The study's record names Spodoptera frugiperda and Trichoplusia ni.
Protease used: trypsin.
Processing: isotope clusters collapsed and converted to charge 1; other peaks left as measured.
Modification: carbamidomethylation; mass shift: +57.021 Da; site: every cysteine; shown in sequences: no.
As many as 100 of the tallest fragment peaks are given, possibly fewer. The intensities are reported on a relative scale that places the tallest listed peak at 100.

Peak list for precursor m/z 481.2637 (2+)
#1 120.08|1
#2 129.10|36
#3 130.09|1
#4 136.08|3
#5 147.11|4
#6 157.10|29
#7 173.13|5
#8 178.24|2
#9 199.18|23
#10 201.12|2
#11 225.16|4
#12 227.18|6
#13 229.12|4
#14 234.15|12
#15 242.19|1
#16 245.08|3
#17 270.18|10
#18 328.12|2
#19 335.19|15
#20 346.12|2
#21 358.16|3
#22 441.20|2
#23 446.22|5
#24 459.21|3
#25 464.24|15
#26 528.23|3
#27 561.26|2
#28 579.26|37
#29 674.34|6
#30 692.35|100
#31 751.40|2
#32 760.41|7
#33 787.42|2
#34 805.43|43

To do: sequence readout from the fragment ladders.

Precursor m/z 481.2637 at 2+ works out to 960.513 Da neutral mass.

From the C-terminus, the y series, with water plus one proton (19.018) as its origin:
y1 147.11: +128.09 = K
y2 234.15: +87.04 = S
y3 335.19: +101.04 = T
y4 464.24: +129.05 = E
y5 579.26: +115.02 = D
y6 692.35: +113.09 = L/I
y7 805.43: +113.08 = L/I
Step from the last y ion to MH+: 156.09 = a gap that may be R, or G + V (this step gives no order)

The b series goes from the N-terminus, and its starting value is a proton (1.007):
b(n) 157.10: +156.09 = a gap that may be R, or G + V (this step gives no order)
b(n) 270.18: +113.08 = L/I

These singly charged ions give only part of the sequence: {156.09}LLDETSK. Mass does not tell L from I, so L stands for either.

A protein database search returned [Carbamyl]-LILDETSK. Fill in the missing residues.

Gap 156.09 -> [Carbamyl]-L (156.090)
Peptide mass: 960.513 Da (calculated).

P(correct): 85%
Labelled peaks:
  147.11 y1
  234.15 y2
  335.19 y3
  464.24 y4
  579.26 y5
  692.35 y6
  805.43 y7
  157.10 b1
  270.18 b2
  130.09 y1-NH3
  446.22 y4-H2O
  561.26 y5-H2O
  674.34 y6-H2O
  787.42 y7-H2O
  129.10 a1
  242.19 a2
  199.18 internal IL-CO
  201.12 internal LD-CO
  227.18 internal IL
  229.12 internal LD
  245.08 internal DE
  328.12 internal DET-H2O
  346.12 internal DET
  358.16 internal LDE
  459.21 internal LDET